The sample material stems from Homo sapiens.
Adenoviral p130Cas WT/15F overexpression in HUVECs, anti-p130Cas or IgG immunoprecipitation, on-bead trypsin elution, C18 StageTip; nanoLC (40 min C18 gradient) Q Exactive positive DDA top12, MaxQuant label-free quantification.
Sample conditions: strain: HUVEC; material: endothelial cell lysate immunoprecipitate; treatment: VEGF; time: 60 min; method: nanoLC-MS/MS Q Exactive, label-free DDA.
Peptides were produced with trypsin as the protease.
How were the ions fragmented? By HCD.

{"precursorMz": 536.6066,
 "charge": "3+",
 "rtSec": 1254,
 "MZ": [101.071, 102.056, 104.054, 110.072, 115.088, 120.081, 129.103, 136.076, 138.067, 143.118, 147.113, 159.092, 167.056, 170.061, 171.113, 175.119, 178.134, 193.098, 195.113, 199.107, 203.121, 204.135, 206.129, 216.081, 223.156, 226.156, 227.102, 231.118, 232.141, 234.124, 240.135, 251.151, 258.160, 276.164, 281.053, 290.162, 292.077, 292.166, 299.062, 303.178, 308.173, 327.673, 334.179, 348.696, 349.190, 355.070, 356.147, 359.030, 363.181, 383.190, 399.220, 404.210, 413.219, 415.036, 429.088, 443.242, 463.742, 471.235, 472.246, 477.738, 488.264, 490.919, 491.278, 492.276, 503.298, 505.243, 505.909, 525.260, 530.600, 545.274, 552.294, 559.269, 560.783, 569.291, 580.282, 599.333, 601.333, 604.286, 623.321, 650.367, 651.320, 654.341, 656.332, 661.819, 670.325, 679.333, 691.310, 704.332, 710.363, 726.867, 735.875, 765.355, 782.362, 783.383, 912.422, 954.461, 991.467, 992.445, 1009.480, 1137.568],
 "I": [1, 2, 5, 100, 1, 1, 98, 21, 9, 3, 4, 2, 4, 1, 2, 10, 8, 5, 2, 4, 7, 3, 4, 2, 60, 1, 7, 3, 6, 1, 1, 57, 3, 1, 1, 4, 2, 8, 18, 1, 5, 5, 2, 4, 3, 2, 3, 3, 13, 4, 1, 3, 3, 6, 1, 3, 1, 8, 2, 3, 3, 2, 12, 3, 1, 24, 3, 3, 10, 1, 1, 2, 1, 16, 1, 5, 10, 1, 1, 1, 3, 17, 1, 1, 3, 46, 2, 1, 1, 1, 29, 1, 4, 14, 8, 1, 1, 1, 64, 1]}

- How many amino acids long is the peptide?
  It has 13 residues.

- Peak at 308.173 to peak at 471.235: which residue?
  Observed 163.062, residue mass 163.063, matched to tyrosine (Y).

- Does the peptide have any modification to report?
  None.

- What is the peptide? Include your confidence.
  HLGYKPEEYKMGR
Estimated confidence: near certain
Next best: none

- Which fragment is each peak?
  175.119 (y1), 232.141 (y2), 363.181 (y3), 491.278 (y4), 654.341 (y5), 327.673 (y5++), 783.383 (y6), 912.422 (y7), 1009.480 (y8), 505.243 (y8++), 1137.568 (y9), 569.291 (y9++), 679.333 (y11++), 735.875 (y12++), 490.919 (y12+++), 251.151 (b2), 308.173 (b3), 471.235 (b4), 599.333 (b5), 348.696 (b6++), 413.219 (b7++), 954.461 (b8), 477.738 (b8++), 559.269 (b9++), 623.321 (b10++), 383.190 (y6-H2O++), 991.467 (y8-H2O), 992.445 (y8-NH3), 560.783 (y9-NH3++), 670.325 (y11-H2O++), 726.867 (y12-H2O++), 290.162 (b3-H2O), 404.210 (b7-H2O++), 223.156 (a2), 443.242 (a4), 530.600 (prec-H2O+++), 143.118 (internal LG-CO), 171.113 (internal LG), 199.107 (internal PE-CO), 226.156 (internal KP), 227.102 (internal PE), 292.166 (internal YK), 334.179 (internal LGY), 349.190 (internal GYK), 356.147 (internal PEE), 102.056 (imm. E), 104.054 (imm. M), 110.072 (imm. H), 136.076 (imm. Y)